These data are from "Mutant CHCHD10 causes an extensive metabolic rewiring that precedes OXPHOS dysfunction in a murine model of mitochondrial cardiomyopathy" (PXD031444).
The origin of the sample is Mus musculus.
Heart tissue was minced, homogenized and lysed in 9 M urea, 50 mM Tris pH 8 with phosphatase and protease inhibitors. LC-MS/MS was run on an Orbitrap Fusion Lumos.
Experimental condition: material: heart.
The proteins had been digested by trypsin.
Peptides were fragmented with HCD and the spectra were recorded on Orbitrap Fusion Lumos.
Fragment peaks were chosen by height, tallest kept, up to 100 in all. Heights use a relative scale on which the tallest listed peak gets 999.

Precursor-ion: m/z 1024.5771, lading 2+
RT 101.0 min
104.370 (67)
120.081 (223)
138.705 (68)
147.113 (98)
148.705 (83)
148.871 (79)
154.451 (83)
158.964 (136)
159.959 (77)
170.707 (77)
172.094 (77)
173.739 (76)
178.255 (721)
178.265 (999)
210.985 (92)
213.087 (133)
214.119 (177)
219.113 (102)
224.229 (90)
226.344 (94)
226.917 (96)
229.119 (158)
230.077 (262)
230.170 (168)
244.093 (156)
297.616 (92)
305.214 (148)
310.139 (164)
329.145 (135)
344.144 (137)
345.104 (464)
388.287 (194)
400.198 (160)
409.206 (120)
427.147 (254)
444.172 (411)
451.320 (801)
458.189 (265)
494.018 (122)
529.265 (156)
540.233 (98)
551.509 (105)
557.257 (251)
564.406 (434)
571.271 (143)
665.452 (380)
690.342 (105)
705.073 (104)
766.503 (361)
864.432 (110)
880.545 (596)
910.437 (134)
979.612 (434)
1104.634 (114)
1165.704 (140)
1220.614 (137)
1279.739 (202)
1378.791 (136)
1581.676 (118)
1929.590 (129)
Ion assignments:
- 451.320: y1
- 564.406: y2
- 665.452: y3
- 766.503: y4
- 880.545: y5
- 979.612: y6
- 1165.704: y7
- 1279.739: y8
- 1378.791: y9
- 214.119: b2
- 329.145: b3
- 444.172: b4
- 557.257: b5
- 427.147: b4-NH3
- 540.233: b5-NH3
- 529.265: a5
- 344.144: DDI internal
- 345.104: NDD internal
- 400.198: VNW internal
- 458.189: NDDI internal
- 305.214: whole tag
Call: VNDDIIVNWVNTTLK[TMTpro]
Confidence: 99%
Calculated mass: 2047.1274 Da; Matched intensity: 50%; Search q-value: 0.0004; Species: Mus musculus